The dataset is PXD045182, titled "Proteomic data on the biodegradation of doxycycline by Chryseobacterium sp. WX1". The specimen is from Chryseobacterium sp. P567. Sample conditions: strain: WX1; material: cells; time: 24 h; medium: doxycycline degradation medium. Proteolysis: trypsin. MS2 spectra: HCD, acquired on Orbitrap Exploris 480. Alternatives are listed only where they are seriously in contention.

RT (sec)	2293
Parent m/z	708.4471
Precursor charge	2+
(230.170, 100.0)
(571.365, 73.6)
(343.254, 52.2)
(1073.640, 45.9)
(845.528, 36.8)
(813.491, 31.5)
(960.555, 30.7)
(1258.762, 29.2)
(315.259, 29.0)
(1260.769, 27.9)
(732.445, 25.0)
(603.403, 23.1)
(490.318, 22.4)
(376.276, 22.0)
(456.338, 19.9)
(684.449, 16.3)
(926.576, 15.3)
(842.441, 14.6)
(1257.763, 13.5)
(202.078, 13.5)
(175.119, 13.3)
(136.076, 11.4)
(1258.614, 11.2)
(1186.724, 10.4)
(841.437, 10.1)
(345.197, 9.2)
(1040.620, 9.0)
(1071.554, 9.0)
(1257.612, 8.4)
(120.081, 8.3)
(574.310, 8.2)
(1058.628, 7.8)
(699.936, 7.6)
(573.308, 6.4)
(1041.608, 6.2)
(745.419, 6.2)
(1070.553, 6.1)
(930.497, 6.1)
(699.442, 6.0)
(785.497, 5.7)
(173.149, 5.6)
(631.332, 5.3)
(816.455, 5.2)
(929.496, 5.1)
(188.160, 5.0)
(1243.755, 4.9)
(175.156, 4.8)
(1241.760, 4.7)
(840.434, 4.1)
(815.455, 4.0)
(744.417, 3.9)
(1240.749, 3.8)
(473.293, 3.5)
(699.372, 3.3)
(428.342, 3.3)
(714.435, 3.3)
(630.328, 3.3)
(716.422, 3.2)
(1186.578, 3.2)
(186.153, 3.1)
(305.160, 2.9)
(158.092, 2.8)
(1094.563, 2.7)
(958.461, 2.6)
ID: [TMT6plex]-IIDIELNK[TMT6plex]
Estimated confidence: 50%
Other possibilities: [TMT6plex]-IIDLELNK[TMT6plex], 50%
The sequence fits with Ile and with Leu.
Observed mass: 1414.880 Da
What each peak is for the first candidate: 376.276 (y(1)), 490.318 (y(2)), 603.403 (y(3)), 732.445 (y(4)), 845.528 (y(5)), 960.555 (y(6)), 1073.640 (y(7)), 343.254 (b(1)), 456.338 (b(2)), 571.365 (b(3)), 684.449 (b(4)), 813.491 (b(5)), 926.576 (b(6)), 1040.620 (b(7)), 473.293 (y(2)-NH3), 714.435 (y(4)-H2O), 315.259 (a(1)), 428.342 (a(2)), 785.497 (a(5)), 699.442 (precursor-H2O^2), 699.936 (precursor-NH3^2), 230.170 (tag ion)